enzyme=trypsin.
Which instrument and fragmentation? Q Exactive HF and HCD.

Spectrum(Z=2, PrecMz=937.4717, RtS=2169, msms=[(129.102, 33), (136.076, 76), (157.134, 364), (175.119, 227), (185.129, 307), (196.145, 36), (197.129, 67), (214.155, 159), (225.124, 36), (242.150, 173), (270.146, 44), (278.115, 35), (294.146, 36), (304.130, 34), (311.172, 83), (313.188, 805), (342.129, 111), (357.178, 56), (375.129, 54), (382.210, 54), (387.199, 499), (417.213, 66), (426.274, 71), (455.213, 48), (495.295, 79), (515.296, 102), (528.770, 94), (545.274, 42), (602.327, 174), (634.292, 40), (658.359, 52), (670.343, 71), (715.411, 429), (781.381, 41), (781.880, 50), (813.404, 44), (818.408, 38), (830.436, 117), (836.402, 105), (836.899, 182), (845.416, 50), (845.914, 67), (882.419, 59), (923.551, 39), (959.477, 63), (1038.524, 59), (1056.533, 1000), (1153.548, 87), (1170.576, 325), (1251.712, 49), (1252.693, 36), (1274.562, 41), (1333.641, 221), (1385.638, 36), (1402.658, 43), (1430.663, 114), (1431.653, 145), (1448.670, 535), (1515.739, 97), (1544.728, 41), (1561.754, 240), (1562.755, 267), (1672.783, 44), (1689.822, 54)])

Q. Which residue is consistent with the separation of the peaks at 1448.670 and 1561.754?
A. The gap comes to 113.084. The residue that fits is leucine or isoleucine (L/I), residue mass 113.084.

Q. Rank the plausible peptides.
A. AIQIS[+27.9949]YNPEDLSKPDR - 90%

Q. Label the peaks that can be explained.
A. 175.119 is y1+ | 387.199 is y3+ | 515.296 is y4+ | 602.327 is y5+ | 715.411 is y6+ | 830.436 is y7+ | 959.477 is y8+ | 1056.533 is y9+ | 528.770 is y9++ | 1170.576 is y10+ | 1333.641 is y11+ | 1448.670 is y12+ | 1561.754 is y13+ | 781.381 is y13++ | 1689.822 is y14+ | 845.416 is y14++ | 185.129 is b2+ | 313.188 is b3+ | 426.274 is b4+ | 818.408 is b7+ | 1038.524 is y9-H2O+ | 1153.548 is y10-NH3+ | 1430.663 is y12-H2O+ | 1431.653 is y12-NH3+ | 1544.728 is y13-NH3+ | 1672.783 is y14-NH3+ | 836.402 is y14-H2O++ | 836.899 is y14-NH3++ | 157.134 is a2+ | 214.155 is int(IQ-CO) | 242.150 is int(IQ) | 278.115 is int(YN) | 342.129 is int(PED) | 357.178 is int(QIS[+27.9949]) | 455.213 is int(PEDL) | 670.343 is int(PEDLSK) | 136.076 is immonium Y | 781.880 is y13++ M+1 | 845.914 is y14++ M+1 | 1562.755 is y13+ M+1

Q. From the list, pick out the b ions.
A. b2, b3, b4 and b7.